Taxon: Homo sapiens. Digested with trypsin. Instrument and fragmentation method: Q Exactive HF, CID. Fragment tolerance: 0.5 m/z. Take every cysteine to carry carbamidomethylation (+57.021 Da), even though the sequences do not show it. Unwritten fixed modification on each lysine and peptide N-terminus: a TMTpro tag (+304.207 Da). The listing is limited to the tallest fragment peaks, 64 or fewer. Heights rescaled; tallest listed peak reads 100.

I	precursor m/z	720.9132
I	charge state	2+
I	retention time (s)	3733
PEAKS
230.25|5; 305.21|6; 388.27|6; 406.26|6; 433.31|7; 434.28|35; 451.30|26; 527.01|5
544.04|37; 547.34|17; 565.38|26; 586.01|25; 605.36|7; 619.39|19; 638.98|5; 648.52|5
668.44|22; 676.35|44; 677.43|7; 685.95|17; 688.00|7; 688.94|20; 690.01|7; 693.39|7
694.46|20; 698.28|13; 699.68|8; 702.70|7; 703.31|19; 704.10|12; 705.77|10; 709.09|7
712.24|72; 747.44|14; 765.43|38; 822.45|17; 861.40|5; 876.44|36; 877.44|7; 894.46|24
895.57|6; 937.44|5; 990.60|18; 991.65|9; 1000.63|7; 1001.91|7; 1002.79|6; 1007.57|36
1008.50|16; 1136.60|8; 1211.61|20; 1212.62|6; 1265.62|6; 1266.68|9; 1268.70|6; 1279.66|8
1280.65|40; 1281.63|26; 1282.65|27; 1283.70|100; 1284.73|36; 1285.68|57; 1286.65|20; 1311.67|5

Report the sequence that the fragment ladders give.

The precursor at m/z 720.9132, charge 2+, has a neutral mass of 1439.812 Da.

y ladder, read from the C-terminal end, beginning with water plus a proton (19.018):
y1 451.30: +432.28 = K(+304.21)
y2 565.38: +114.08 = N
y3 694.46: +129.08 = E
y4 765.43: +70.97 = A
y5 894.46: +129.03 = E
y6 1007.57: +113.11 = L/I
Mass difference, last y ion to MH+: 433.25 = E with the terminal +304.21

Reading from the N-terminal end, the b series starts at a proton (1.007):
b1 434.28: +433.27 = E with the terminal +304.21
b2 547.34: +113.06 = L/I
b3 676.35: +129.01 = E
b4 747.44: +71.09 = A
b5 876.44: +129.00 = E
b6 990.60: +114.16 = N
From: last b ion; to: whole peptide (MH+ - H2O); difference: 432.21 = K(+304.21)

The matching sequence is EIEAENK, which has a calculated mass of 1439.812 Da. Note that the steps do not separate L from I.

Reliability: very strong, 99%
Annotated peaks:
406.26,a1
433.31,y1-H2O
434.28,b1
451.30,y1
547.34,b2
565.38,y2
648.52,a3
676.35,b3
694.46,y3
712.24,parent-H2O++
747.44,b4
765.43,y4
876.44,b5
894.46,y5
895.57,y5 isotope
990.60,b6
991.65,b6 isotope
1007.57,y6
1008.50,y6 isotope